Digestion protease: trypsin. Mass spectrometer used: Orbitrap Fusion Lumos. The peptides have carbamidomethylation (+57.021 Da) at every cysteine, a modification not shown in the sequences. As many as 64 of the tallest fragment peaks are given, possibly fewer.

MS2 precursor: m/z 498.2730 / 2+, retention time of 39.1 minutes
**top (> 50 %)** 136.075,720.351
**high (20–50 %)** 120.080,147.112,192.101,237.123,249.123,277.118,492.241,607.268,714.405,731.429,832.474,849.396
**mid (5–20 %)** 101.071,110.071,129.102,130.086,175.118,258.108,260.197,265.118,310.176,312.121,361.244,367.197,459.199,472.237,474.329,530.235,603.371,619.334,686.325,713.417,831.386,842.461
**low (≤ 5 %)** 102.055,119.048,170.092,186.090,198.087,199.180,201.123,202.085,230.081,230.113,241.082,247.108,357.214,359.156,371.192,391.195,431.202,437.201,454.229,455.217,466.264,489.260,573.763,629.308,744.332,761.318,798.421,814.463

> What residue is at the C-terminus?
K, lysine.

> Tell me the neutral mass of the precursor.
From (m/z − 1.00728) × 2 we get 994.531 Da.

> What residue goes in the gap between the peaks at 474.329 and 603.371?
Here the gap is 129.042, a match for glutamate (E) with its residue mass of 129.043.

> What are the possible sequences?
YTQELTLK, 99%

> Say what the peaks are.
ion	m/z
Q immonium	101.071
E immonium	102.055
y1-H2O	129.102
y1-NH3	130.086
Y immonium	136.075
y1	147.112
internal TQ	230.113
a2	237.123
b2-H2O	247.108
internal QE	258.108
y2	260.197
b2	265.118
y6-H2O++	357.214
internal TQE	359.156
y3	361.244
internal QEL	371.192
internal TQEL	472.237
y4	474.329
y5	603.371
y6-H2O	713.417
y6-NH3	714.405
y6	731.429
y7-H2O	814.463
y7	832.474
Probably mixed in: FELDTSER (2+, m/z 498.73): y1 175.118, b2 277.118, y3 391.195, y4 492.241, y5 607.268, y6 720.351, y7 849.396